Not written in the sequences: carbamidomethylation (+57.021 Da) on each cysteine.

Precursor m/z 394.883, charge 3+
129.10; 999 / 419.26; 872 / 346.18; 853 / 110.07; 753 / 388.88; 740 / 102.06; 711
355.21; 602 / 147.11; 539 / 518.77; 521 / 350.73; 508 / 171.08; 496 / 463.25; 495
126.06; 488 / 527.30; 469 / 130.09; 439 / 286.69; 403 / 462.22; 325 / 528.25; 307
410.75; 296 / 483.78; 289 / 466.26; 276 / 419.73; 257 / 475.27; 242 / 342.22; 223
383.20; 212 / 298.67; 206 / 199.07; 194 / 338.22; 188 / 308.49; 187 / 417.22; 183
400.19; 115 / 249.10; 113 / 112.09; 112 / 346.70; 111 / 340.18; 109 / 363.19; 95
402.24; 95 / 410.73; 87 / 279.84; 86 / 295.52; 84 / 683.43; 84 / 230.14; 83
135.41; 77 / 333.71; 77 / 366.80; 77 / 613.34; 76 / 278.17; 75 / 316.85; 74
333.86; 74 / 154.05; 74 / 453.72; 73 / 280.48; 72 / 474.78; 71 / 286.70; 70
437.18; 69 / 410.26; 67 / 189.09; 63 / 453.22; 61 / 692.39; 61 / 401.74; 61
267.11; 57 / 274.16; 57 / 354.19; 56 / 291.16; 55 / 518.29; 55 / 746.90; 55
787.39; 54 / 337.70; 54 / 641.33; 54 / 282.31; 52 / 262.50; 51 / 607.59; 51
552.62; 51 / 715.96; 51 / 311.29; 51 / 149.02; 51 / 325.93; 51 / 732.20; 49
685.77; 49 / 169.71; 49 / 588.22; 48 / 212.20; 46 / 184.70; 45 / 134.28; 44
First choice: ESEHQRRLK (0.99)
PTMs: none
Chemical formula: C48H83N19O16
Intensity explained: 53%
Cleavages seen: 7 of 8
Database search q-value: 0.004
Stretches of unproven order: none
Fragment assignments: 129.10 (y1-H2O), 419.26 (y6++), 110.07 (H immonium), 388.88 (prec-H2O+++), 102.06 (a1), 147.11 (y1), 518.77 (b8++), 350.73 (y5++), 527.30 (y8++), 130.09 (y1-NH3), 462.22 (b7++), 410.75 (y6-NH3++), 483.78 (y7++), 475.27 (y7-NH3++), 342.22 (y5-NH3++), 199.07 (b2-H2O), 249.10 (int EH-H2O), 112.09 (R-NH3 immonium), 279.84 (y6+++), 683.43 (y5-NH3), 453.72 (b7-NH3++), 474.78 (y7-H2O++), 286.70 (y4++), 189.09 (a2), 453.22 (b7-H2O++), 267.11 (int EH), 518.29 (y8-H2O++)

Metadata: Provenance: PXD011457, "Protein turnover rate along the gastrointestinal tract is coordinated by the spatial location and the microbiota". The analysed material came from Mus musculus. Epithelial cells were lysed in boiling SDS buffer, digested with LysC by FASP and fractionated by SAX into pH fractions. Mucus samples were prepared by FASP with guanidinium chloride. Analysis was by nanoLC-MS/MS on a Q Exactive. Experimental condition: treatment: germ-free. Peptides were fragmented with HCD.